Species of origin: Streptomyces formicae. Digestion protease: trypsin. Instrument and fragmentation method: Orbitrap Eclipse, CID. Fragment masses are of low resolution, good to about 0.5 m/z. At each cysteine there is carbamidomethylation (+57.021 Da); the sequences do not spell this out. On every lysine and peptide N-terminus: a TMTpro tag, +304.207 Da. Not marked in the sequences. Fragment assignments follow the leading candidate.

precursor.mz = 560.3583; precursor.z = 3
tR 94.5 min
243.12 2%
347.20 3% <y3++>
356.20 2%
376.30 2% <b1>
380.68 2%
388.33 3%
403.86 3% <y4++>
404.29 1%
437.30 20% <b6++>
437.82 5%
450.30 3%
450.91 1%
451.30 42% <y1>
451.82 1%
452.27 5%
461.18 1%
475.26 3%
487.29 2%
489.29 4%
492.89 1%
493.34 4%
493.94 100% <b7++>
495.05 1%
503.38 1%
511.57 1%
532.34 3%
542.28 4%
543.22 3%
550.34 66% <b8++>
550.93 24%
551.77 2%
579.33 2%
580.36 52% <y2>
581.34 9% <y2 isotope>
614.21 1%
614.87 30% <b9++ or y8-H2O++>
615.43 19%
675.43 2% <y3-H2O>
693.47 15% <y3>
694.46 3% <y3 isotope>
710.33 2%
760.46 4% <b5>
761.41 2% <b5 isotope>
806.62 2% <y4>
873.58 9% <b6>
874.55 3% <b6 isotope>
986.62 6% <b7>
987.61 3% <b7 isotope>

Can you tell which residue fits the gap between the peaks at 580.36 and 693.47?
The gap amounts to 113.11; the matching residue is leucine or isoleucine (L/I) at residue mass 113.08.

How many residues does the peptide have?
Length: 10 residues.

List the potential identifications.
AGLDVLLLEK
P(correct): 99%
Alternative assignments: none found

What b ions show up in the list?
b1, b5, b6, b7 and b8.

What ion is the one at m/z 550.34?
m/z 550.34 corresponds to b8++, i.e. the first 8 residues (AGLDVLLL), charge 2+.